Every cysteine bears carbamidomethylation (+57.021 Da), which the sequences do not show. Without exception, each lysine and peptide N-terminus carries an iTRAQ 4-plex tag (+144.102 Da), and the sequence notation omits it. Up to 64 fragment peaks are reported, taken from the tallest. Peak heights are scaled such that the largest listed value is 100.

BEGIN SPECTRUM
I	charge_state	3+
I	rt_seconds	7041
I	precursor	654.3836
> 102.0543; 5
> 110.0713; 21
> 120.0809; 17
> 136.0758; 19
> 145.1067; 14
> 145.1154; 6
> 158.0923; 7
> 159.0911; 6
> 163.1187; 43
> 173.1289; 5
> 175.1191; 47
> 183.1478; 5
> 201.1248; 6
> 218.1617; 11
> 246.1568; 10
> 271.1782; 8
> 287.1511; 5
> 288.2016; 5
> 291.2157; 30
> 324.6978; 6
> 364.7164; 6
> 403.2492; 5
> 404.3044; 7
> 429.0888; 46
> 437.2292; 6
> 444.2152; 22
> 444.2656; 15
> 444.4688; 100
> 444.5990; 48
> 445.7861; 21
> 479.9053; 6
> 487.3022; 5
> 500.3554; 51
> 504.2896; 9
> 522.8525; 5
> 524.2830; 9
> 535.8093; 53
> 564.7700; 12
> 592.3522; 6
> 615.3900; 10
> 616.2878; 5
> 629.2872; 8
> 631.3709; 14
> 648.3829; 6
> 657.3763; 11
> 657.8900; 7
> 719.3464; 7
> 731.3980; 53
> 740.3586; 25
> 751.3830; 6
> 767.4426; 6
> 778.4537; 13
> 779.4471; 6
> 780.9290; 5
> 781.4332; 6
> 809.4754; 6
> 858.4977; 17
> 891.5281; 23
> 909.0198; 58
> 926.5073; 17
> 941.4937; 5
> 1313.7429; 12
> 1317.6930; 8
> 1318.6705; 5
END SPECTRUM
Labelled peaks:
175.12 → y1
288.20 → y2
500.36 → y4
615.39 → y5
778.45 → y6
891.53 → y7
1313.74 → y11
657.38 → y11(2+)
858.50 → y14(2+)
246.16 → b1
324.70 → b4(2+)
535.81 → b8(2+)
592.35 → b9(2+)
731.40 → b11(2+)
780.93 → b12(2+)
158.09 → y1-NH3
271.18 → y2-NH3
631.37 → b4-NH3
364.72 → b5-NH3(2+)
218.16 → a1
120.08 → F immonium
136.08 → Y immonium
781.43 → b12(2+) iso1
Call: TVFRPPLDIYDVLIR
Chance of being right: 0.99
Elemental formula: C90[13C]3H149N22[15N]O23; Theoretical neutral mass: 1960.1268 Da; Intensity explained: 39%; Bond coverage: 9 of 14; Source protein: Nucleolar protein 6 (NOL6, Q9H6R4); Protein positions: 999-1013; Measured neutral mass: 1960.129 Da; Order not fixed by the main ion series: V2-R4, P5-D8

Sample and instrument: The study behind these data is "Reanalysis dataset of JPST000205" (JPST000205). The biological source of the sample is Homo sapiens. Conditions of this sample: strain: HCT116; material: cells; health: colorectal cancer; itraq mix: metastatic clone (116, 117) vs non-metastatic parent clone (114, 115). The proteins were cleaved with trypsin. What were the spectra measured on? LTQ Orbitrap Velos.